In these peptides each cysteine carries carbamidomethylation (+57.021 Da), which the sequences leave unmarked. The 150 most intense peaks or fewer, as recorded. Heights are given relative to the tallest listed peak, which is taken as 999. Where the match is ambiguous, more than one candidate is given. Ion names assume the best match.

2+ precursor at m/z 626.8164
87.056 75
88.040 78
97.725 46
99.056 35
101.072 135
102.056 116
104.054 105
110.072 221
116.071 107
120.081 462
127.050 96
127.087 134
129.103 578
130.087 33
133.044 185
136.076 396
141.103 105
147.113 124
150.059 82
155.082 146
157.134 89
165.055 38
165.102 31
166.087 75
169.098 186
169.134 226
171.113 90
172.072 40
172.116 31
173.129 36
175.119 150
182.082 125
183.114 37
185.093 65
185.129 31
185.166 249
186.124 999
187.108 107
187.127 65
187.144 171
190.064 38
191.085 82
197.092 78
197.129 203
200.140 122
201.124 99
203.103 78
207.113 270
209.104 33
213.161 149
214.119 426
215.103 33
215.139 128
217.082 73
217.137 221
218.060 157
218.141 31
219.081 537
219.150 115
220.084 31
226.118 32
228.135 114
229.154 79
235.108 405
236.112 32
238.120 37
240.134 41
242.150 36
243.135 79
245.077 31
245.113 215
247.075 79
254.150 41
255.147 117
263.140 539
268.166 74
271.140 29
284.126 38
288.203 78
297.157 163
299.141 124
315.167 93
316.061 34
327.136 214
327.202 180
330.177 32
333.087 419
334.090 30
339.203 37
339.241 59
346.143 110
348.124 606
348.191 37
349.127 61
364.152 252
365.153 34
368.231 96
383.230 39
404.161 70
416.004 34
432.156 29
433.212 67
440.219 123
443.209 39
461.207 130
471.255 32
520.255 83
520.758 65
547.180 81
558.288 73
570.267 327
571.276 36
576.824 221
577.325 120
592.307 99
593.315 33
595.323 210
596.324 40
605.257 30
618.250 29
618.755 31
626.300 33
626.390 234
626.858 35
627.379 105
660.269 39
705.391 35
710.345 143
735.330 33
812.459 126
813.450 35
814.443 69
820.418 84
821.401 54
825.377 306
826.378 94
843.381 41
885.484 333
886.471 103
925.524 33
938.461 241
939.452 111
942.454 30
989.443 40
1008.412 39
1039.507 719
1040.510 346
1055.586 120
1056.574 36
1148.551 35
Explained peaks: 182.082 (y1) | 843.381 (y7) | 942.454 (y8) | 1039.507 (y9) | 520.255 (y9(2+)) | 214.119 (b2) | 570.267 (b5) | 197.092 (b2-NH3) | 186.124 (a2) | 87.056 (imm. N) | 110.072 (imm. H) | 133.044 (imm. C(cam)) | 136.076 (imm. Y) | 187.127 (a2 isotope) | 520.758 (y9(2+) isotope) | 571.276 (b5 isotope) | 1040.510 (y9 isotope)
Best hit: VNPVCLPPHGY, very weak, 25%

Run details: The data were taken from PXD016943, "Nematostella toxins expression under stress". Organism(s): Nematostella vectensis. The study asks how abiotic stress affects venom (toxin) production in the sea anemone Nematostella vectensis from populations along a latitudinal cline. For proteomics, female polyps from a Massachusetts and a North Carolina population were exposed to a combined stress (heat, salinity, UV) or kept at control conditions, and their proteomes were compared by label-free quantification, with control and stress samples run in pairs and technical triplicates. Cleavage enzyme: trypsin. Note that the data were acquired on Q Exactive with HCD fragmentation.